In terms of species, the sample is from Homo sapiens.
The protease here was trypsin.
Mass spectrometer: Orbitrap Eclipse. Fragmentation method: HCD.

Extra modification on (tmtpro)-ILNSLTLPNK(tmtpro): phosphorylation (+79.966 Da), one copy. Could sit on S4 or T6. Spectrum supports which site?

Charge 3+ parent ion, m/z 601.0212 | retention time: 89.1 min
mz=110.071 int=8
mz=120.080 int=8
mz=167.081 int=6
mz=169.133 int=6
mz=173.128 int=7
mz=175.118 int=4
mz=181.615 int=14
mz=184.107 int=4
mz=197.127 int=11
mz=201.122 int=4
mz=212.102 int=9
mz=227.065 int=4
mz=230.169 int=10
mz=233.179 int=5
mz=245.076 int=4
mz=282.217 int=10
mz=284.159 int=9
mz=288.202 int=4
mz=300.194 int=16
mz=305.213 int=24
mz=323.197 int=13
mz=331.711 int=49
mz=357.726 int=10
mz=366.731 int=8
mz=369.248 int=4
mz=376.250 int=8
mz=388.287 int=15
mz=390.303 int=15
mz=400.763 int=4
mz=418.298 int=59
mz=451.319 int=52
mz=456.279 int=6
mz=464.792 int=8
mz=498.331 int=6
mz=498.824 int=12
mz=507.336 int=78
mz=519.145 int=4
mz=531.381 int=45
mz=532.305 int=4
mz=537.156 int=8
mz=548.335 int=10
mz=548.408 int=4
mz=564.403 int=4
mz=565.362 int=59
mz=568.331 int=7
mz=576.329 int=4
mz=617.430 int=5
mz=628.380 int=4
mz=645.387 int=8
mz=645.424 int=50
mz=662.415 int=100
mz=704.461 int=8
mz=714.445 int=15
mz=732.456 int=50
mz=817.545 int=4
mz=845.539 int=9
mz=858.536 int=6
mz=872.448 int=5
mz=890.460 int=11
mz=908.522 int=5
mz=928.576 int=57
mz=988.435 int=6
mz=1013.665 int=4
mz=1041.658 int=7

There is a fit between b4+ at 732.456 and b5+ at 845.539 and T6, and none between b4+ at 732.456 and b5+ at 845.539 and S4. T6 is the site: (tmtpro)-ILNSLT(ph)LPNK(tmtpro).

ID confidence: confident
Fragment assignments: 662.415 = y3+; 418.298 = b1+; 565.362 = y2+; 928.576 = b6-H3PO4+; 451.319 = y1+; 645.424 = b3+; 732.456 = b4+; 331.711 = y3++; 531.381 = b2+; 305.213 = cleaved tag; 390.303 = a1+; 714.445 = b4-H2O+; 323.197 = y3-NH3++; 548.335 = y2-NH3+; 845.539 = b5+; 212.102 = internal PN; 704.461 = a4+; 645.387 = y3-NH3+; 1041.658 = b7-H3PO4+; 173.128 = internal SL-CO; 858.536 = y5-H3PO4+; 617.430 = a3+; 201.122 = internal SL; 817.545 = a5+; 184.107 = internal PN-CO